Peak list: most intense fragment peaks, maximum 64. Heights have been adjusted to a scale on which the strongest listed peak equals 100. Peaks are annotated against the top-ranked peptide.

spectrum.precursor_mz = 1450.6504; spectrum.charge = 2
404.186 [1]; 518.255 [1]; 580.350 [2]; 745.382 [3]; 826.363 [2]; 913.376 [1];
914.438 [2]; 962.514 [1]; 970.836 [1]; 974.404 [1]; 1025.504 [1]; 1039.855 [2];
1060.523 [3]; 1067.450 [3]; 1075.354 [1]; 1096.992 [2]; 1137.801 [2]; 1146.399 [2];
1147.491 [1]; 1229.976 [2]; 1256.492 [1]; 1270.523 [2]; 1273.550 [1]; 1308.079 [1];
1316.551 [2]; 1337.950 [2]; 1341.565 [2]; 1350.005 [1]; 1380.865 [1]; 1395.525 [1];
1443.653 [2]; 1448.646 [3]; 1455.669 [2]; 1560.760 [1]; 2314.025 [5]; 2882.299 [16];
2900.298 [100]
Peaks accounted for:
ion	m/z
y4	404.186
y8	826.363
y9 +S	913.376
y12 +GNW	1270.523
y13 +A	1341.565
b5	518.255
b7 +IN	745.382
b12-NH3	1273.550
Call: VLSAM(+15.99)INSNDDNGVLAGNWSGTYTGGRD (60%) or other (40%)

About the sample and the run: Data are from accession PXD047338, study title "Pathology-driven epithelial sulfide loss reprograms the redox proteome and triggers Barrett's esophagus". The sample material stems from Homo sapiens. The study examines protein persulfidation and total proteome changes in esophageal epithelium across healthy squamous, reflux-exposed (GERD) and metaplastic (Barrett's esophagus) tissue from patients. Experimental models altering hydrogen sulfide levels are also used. The sample: material: esophageal biopsy. Digest: trypsin. Spectrometer: timsTOF Pro 2.